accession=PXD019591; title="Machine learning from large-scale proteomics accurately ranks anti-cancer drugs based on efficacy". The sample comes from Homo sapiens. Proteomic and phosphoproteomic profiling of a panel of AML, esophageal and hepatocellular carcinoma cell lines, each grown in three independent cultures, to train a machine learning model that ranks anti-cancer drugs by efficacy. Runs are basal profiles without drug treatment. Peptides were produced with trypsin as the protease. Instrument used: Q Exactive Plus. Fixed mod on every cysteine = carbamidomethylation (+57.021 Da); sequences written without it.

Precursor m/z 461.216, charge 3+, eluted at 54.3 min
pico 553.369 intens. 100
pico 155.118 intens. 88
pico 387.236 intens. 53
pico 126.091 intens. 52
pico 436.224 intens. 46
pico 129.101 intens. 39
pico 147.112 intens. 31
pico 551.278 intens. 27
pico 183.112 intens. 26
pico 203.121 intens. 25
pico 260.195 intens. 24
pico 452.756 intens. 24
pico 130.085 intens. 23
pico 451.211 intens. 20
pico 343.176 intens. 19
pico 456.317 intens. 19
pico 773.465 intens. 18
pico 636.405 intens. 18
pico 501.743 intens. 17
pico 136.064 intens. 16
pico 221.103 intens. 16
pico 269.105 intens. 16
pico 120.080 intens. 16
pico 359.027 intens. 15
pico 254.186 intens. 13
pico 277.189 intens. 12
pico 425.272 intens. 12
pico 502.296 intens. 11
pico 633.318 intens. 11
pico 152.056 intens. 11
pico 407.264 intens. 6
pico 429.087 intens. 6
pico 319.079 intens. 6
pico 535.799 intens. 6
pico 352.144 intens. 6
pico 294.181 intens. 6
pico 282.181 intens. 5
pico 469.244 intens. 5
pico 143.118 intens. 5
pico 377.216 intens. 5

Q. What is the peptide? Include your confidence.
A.
1) S(ph)LVMHT(ph)PPVLK, probability 0.99

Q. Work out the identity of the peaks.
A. 129.10 -> y1-H2O, 130.09 -> y1-NH3, 147.11 -> y1, 183.11 -> b2-H3PO4, 260.20 -> y2, 269.11 -> internal MH, 277.19 -> y5^2, 282.18 -> b3-H3PO4, 294.18 -> internal PPV, 319.08 -> internal HT(ph), 387.24 -> y7-H3PO4^2, 407.26 -> internal PPVL, 436.22 -> y7^2, 452.76 -> y8-H3PO4^2, 456.32 -> y4, 501.74 -> y8^2, 551.28 -> y9^2, 553.37 -> y5, 636.41 -> y6-H3PO4, 773.47 -> y7-H3PO4

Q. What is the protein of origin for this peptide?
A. Proliferation marker protein Ki-67 (MKI67, P46013), residues 538 to 548.

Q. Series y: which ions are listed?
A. y1, y2, y4, y5, y7, y8 and y9.